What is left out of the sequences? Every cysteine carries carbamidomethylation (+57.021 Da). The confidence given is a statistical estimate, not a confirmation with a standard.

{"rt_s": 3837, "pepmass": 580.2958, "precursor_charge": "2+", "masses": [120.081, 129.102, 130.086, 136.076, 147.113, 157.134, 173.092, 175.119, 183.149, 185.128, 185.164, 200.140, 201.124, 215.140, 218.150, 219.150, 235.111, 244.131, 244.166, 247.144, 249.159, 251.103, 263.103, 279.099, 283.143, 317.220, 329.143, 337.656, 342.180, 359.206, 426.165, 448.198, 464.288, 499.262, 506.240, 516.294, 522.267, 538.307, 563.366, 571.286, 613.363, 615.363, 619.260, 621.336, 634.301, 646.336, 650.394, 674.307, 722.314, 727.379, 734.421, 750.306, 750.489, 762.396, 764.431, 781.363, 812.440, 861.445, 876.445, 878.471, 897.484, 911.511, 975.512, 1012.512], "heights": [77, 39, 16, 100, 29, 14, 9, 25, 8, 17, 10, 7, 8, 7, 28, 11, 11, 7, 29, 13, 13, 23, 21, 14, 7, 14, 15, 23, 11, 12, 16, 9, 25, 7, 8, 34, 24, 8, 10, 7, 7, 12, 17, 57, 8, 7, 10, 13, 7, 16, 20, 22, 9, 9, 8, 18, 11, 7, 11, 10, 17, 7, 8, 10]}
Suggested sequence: FDYIVYPSR
Estimated confidence: confident, 99%
Competing matches: none found
PTMs: none
Molecular formula: C56H78N12O15
Theoretical neutral mass: 1158.5710 Da
Precursor error: +5.2 ppm
Bond coverage: 7 of 8
Observed mass: 1158.577 Da
Order not fixed by the main ion series: P7-S8
Peak assignments:
* 120.081 = imm F
* 136.076 = imm Y
* 175.119 = y1+
* 235.111 = a2+
* 263.103 = b2+
* 342.180 = y3-NH3+
* 359.206 = y3+
* 426.165 = b3+
* 522.267 = y4+
* 571.286 = precursor-H2O++
* 621.336 = y5+
* 734.421 = y6+
* 897.484 = y7+
* 1012.512 = y8+

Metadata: Sample organism: Sporothrix sp. Extracellular vesicles were isolated from two sporotrichosis agents, Sporothrix brasiliensis and Sporothrix schenckii, grown on solid medium, and their protein cargo was characterised by label-free proteomics to find shared and species-specific components. Three biological replicates per species were run, mostly in technical duplicate. EVs lyophilized, bead-lysed in 8 M urea, reduced (DTT), alkylated (iodoacetamide), trypsin-digested, stage-tip desalted; nanoLC C18 90-min gradient on Orbitrap Exploris 480, DDA with HCD. Protease: trypsin. Instrument: Orbitrap Exploris 480, HCD.